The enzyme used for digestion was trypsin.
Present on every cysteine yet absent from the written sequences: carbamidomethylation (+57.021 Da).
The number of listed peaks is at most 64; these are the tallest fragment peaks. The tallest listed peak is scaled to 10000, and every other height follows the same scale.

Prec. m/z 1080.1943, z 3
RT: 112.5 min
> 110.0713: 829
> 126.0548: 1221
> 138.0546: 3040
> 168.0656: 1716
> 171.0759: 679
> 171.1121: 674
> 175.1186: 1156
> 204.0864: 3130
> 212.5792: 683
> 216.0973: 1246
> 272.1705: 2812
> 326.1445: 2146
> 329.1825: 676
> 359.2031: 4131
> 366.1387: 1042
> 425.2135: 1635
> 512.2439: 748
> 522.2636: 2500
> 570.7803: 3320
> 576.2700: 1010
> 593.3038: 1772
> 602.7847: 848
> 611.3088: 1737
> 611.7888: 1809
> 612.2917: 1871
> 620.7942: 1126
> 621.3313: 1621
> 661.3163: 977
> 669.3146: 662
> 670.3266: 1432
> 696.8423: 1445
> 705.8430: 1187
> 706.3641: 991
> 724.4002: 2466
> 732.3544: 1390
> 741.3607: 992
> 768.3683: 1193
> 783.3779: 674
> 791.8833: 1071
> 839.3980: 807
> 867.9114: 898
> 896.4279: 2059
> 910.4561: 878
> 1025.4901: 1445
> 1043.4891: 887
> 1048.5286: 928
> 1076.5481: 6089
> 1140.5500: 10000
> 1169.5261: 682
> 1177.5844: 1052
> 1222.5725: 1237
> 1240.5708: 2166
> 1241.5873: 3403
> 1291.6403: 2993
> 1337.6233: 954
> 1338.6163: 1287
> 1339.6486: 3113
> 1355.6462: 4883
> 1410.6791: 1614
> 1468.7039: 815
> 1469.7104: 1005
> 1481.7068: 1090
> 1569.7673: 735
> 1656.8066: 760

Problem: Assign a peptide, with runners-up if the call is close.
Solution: {"TSHVSVLGEDGSAVAATSTINTPFGAM[+15.9949]VYSPR": "99%"}

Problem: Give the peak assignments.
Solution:
- y1, 175.1186
- y2, 272.1705
- y3, 359.2031
- y4, 522.2636
- y5, 621.3313
- y6, 768.3683
- y7, 839.3980
- y8, 896.4279
- y9, 1043.4891
- y10, 1140.5500
- y10^2+, 570.7803
- y11, 1241.5873
- y12, 1355.6462
- y13, 1468.7039
- y14, 1569.7673
- y15, 1656.8066
- b3, 326.1445
- b4, 425.2135
- b5, 512.2439
- b6, 611.3088
- b7, 724.4002
- b9, 910.4561
- b10, 1025.4901
- b12, 1169.5261
- b13, 1240.5708
- b13^2+, 620.7942
- b14, 1339.6486
- b14^2+, 670.3266
- b15, 1410.6791
- b15^2+, 705.8430
- b16, 1481.7068
- b16^2+, 741.3607
- b17^2+, 791.8833
- y10-CH4SO, 1076.5481
- y11-H2O^2+, 612.2917
- y12-CH4SO, 1291.6403
- y12-H2O, 1337.6233
- y12-NH3, 1338.6163
- y12-H2O^2+, 669.3146
- b2-H2O, 171.0759
- b6-H2O, 593.3038
- b12-H2O^2+, 576.2700
- b13-H2O, 1222.5725
- b13-H2O^2+, 611.7888
- b14-H2O^2+, 661.3163
- b15-H2O^2+, 696.8423
- b16-H2O^2+, 732.3544
- int LG, 171.1121
- int NT, 216.0973
- int TIN, 329.1825
- immonium H, 110.0713
- y13 M+1, 1469.7104

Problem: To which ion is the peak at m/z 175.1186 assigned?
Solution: m/z 175.1186 = y1; the last residue (R), charge 1+.

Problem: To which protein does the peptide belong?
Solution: Glutathione hydrolase 5 proenzyme (Ggt5, Q9Z2A9), residues 389 to 420.

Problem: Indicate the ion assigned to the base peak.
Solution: m/z: 1140.5500 | Ion: y10 | Description: the last 10 residues (PFGAMVYSPR), charge 1+